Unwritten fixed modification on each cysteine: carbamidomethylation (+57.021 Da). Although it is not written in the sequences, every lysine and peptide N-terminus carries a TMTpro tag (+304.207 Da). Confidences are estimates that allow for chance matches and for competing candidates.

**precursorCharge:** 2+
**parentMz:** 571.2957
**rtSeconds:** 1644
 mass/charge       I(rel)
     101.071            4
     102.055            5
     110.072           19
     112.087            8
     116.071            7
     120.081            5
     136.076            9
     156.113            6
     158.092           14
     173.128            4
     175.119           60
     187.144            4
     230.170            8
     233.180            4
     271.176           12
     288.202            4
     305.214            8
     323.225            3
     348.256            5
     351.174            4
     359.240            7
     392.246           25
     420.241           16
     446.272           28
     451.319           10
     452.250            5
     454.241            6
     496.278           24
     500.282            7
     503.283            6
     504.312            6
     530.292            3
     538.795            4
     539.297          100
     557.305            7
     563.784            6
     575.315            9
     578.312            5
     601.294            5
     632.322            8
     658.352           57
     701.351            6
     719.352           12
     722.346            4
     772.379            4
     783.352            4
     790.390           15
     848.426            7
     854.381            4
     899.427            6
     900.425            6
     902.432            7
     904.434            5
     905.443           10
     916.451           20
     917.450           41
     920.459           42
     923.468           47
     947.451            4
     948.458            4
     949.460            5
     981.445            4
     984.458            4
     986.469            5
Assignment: DM[Oxidation]ESALR - 99%
Molecular formula: C40[13C]7H81N11[15N]2O17S
Theoretical neutral mass: 1140.5770 Da
Precursor mass error: -0.1 ppm
Bond coverage: 6 of 6
Protein match: Caspase-4 (CASP4, P49662)
Protein positions: 183-189
Protein's organism: Homo sapiens
Observed mass: 1140.577 Da
Order not shown by the fragments: none
Peak labels: 102.055 is imm(E), 112.087 is imm(R-NH3), 158.092 is y1-NH3, 175.119 is y1, 271.176 is y2-NH3, 288.202 is y2, 305.214 is cleaved tag, 359.240 is y3, 392.246 is a1, 420.241 is b1, 446.272 is y4, 539.297 is precursor-CH4SO++, 557.305 is y5-H2O, 575.315 is y5, 632.322 is b3-CH4SO, 658.352 is y6-CH4SO, 719.352 is b4-CH4SO, 722.346 is y6, 783.352 is b4, 790.390 is b5-CH4SO, 854.381 is b5, 949.460 is b6-H2O

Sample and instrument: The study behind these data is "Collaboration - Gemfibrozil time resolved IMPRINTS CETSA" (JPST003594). Taxonomy: Homo sapiens. PC3 cells treated with gemfibrozil or DMSO, heat-challenged at several temperatures, soluble proteins digested, TMT16 labelled and pooled per temperature, fractionated offline, analysed on a Q Exactive. Sample details: strain: PC3; fraction: 18. The digestion used trypsin. These are HCD spectra acquired on Q Exactive.